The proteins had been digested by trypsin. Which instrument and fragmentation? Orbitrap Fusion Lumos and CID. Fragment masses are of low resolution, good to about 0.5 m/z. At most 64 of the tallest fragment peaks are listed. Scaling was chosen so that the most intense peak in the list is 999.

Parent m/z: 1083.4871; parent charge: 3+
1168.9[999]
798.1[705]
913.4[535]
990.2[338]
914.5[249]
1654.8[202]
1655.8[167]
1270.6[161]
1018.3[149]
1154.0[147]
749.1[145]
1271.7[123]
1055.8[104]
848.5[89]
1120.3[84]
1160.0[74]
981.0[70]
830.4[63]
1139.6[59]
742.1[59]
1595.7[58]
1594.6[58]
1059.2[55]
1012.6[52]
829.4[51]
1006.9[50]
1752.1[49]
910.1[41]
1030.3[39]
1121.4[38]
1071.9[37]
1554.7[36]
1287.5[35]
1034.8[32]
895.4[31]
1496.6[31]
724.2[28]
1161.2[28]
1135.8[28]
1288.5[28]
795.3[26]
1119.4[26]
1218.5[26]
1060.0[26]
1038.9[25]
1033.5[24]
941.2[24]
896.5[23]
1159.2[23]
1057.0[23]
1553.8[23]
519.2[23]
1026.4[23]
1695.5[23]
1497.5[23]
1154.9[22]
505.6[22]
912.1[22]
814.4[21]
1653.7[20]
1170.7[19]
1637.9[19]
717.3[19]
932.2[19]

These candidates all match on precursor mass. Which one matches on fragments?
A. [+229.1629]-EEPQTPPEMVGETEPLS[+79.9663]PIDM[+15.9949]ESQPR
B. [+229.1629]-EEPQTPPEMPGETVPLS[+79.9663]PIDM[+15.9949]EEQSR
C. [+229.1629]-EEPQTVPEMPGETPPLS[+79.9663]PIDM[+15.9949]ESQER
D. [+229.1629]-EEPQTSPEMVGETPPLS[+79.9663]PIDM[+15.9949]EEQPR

C, peptide [+229.1629]-EEPQTVPEMPGETPPLS[+79.9663]PIDM[+15.9949]ESQER. b and y ions that find a matching peak: 11 for A, 11 for B, 23 for C and 3 for D.

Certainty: high
Fragment matches: 519.2 (y4), 795.3 (y6 +M[+15.9949]E), 1287.5 (y10), 1594.6 (y13 +PPL), 798.1 (y13^2), 848.5 (y14^2 +T), 990.2 (y17^2 +PGE), 1120.3 (y19^2 +EM), 1168.9 (y20^2 +P), 814.4 (b5), 1139.6 (b8 +VPE), 1270.6 (b9 +M), 1553.8 (b12 +PGE), 1654.8 (b13 +T), 895.4 (b6-18), 749.1 (y13-98^2 or y12^2), 913.4 (b6 or y15^2), 1055.8 (y18^2 or b17-18^2), 1271.7 (b9+i), 1288.5 (y10+i), 1595.7 (y13+i), 1655.8 (b13+i)